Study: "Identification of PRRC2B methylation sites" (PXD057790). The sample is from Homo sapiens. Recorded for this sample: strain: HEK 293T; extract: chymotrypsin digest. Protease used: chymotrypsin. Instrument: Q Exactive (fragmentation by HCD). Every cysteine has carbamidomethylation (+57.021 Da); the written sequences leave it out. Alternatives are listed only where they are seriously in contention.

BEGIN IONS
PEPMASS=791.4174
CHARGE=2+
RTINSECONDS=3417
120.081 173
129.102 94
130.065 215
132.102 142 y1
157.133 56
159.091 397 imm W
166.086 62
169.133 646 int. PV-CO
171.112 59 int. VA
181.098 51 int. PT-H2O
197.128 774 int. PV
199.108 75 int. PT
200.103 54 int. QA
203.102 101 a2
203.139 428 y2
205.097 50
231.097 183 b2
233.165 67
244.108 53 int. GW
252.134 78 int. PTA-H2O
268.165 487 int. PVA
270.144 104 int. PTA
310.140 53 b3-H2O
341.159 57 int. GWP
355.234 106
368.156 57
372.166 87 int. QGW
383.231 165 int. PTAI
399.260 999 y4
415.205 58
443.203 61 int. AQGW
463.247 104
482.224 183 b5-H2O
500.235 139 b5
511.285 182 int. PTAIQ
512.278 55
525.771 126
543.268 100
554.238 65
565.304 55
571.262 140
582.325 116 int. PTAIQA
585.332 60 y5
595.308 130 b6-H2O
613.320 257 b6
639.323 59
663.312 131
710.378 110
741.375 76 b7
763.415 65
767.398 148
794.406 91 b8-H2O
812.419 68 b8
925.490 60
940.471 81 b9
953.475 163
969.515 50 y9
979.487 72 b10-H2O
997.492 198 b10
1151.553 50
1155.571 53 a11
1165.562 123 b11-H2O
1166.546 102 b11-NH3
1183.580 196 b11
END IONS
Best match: TEPTAIQAQGWPVAL (confidence 0.99)
Calculated mass: 1580.8199 Da
Precursor error: +0.2 ppm
Intensity explained: 75%
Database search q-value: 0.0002
Source protein: Probable ATP-dependent RNA helicase DDX5 (DDX5, P17844)
Position in protein: 115-129
Organism: Homo sapiens
Measured neutral mass: 1580.820 Da